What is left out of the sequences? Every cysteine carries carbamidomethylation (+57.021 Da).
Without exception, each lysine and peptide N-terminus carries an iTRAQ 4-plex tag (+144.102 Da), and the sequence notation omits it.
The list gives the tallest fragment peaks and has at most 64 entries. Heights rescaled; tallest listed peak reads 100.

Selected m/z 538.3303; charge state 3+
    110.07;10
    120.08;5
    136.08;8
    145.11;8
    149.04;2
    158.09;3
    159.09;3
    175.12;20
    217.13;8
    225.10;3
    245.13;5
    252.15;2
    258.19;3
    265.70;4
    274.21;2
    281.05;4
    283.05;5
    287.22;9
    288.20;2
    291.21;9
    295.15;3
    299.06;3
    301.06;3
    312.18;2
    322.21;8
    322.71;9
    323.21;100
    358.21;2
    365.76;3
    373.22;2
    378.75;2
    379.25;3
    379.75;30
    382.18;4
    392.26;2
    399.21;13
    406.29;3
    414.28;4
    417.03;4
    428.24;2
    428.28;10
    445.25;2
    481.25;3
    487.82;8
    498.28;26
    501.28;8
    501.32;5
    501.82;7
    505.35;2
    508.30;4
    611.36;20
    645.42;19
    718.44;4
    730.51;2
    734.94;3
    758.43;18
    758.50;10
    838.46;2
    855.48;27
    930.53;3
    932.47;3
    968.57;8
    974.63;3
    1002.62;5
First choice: LKDLPFIVSHR
Est. probability: 0.99
Chemical formula: C70[13C]6H125N19[15N]2O17 | Mass error: -0.8 ppm | Matched intensity: 75% | Backbone bonds with an ion: 10 of 10 | Precursor neutral mass: 1611.969 Da
Ion assignments:
323.21 b3 2+
379.75 b4 2+
855.48 y7
498.28 y4
175.12 y1
611.36 y5
645.42 b3
758.43 y6
399.21 y3
758.50 b4
428.28 b5 2+
110.07 imm. H
145.11 tag ion
968.57 y8
217.13 internal-PF-CO
501.82 b6 2+
245.13 internal-PF
120.08 imm. F
1002.62 b6
501.32 internal-KDL
382.18 y3-NH3
265.70 b2 2+
158.09 y1-NH3
481.25 y4-NH3
225.10 internal-SH
258.19 b1
295.15 y2-NH3
974.63 a6
312.18 y2
730.51 a4
838.46 y7-NH3
358.21 internal-LPF
428.24 y7 2+

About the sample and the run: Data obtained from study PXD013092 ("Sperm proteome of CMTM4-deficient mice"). This sample is of Mus musculus origin. Sample details: material: sperm; itraq mix: Cmtm4 knockout and wild type. Digest: trypsin. The peptides were measured on Q Exactive.